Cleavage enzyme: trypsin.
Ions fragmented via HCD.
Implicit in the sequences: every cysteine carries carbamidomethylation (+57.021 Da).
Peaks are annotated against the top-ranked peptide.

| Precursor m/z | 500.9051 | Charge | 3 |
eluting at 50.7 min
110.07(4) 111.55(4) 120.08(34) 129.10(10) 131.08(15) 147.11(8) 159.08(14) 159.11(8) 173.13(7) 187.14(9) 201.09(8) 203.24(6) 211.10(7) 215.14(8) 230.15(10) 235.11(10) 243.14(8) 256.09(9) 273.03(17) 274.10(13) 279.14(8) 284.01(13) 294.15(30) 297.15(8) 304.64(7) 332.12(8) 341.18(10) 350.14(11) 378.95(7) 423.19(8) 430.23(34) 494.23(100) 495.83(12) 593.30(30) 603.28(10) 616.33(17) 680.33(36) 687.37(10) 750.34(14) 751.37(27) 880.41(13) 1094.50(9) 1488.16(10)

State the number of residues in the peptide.
Residues: 14.

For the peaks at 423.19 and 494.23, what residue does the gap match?
The gap equals 71.04 and corresponds to alanine (A), which has a residue mass of 71.04.

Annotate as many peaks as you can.
147.11: y1 +K
294.15: y2 +M[Oxidation]
423.19: y3 +E
494.23: y4 +A
593.30: y5 +V
297.15: y5^2+
680.33: y6 +S
751.37: y7 +A
880.41: y8 +E
159.08: b2 +AS
274.10: b3 +D
750.34: b7
129.10: y1-18
230.15: y2-64
430.23: y4-64
616.33: y6-64
687.37: y7-64
256.09: b3-18
603.28: b6-18
131.08: a2
201.09: internal-EA
215.14: internal-LE-28
235.11: internal-FS
243.14: internal-LE
332.12: internal-SDF-18
350.14: internal-SDF
120.08: F immonium

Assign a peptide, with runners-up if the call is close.
ASDFSLEASVAEM[Oxidation]K
Est. probability: 99%

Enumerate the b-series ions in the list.
b2, b3 and b7.

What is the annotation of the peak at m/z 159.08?
The ion observed at m/z 159.08 is b2. It represents the first 2 residues (AS), charge 1+.

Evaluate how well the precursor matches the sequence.
Referenced to the computed m/z of 500.9011, the error is +8.0 ppm.

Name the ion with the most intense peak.
The signal at m/z 494.23 corresponds to y4, namely the last 4 residues (AEMK), charge 1+.